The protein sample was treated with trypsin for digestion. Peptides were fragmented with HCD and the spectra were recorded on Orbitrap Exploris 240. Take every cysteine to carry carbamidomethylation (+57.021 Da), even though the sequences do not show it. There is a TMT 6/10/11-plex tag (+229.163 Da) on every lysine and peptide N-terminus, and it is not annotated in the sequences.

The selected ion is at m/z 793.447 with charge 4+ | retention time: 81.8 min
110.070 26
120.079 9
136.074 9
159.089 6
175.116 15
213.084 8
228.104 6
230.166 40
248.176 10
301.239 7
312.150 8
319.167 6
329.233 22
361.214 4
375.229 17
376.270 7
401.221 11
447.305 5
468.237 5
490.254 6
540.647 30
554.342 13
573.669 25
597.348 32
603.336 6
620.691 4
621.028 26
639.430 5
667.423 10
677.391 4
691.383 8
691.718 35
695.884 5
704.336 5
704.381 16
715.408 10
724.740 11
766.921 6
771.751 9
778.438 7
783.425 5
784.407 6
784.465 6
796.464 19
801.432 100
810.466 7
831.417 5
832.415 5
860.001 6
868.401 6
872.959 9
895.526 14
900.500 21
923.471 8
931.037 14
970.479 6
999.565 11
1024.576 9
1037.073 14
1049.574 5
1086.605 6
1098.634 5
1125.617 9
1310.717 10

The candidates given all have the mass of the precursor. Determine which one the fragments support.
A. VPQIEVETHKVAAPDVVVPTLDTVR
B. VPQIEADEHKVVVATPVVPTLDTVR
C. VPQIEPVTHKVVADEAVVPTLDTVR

A.

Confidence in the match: 0.99
What each peak is:
- 175.116: y1
- 375.229: y3
- 490.254: y4
- 603.336: y5
- 704.381: y6
- 801.432: y7
- 401.221: y7^2
- 900.500: y8
- 999.565: y9
- 1098.634: y10
- 1310.717: y12
- 691.383: y13^2
- 329.233: b1
- 554.342: b3
- 667.423: b4
- 796.464: b5
- 1024.576: b7
- 1125.617: b8
- 810.466: b10^2
- 540.647: b10^3
- 860.001: b11^2
- 573.669: b11^3
- 895.526: b12^2
- 597.348: b12^3
- 931.037: b13^2
- 621.028: b13^3
- 1037.073: b15^2
- 691.718: b15^3
- 1086.605: b16^2
- 724.740: b16^3
- 783.425: y7-H2O
- 784.407: y7-NH3
- 301.239: a1
- 639.430: a4
- 213.084: int PD
- 312.150: int PDV
- 468.237: int PQIE
- 110.070: immonium H
- 230.166: intact tag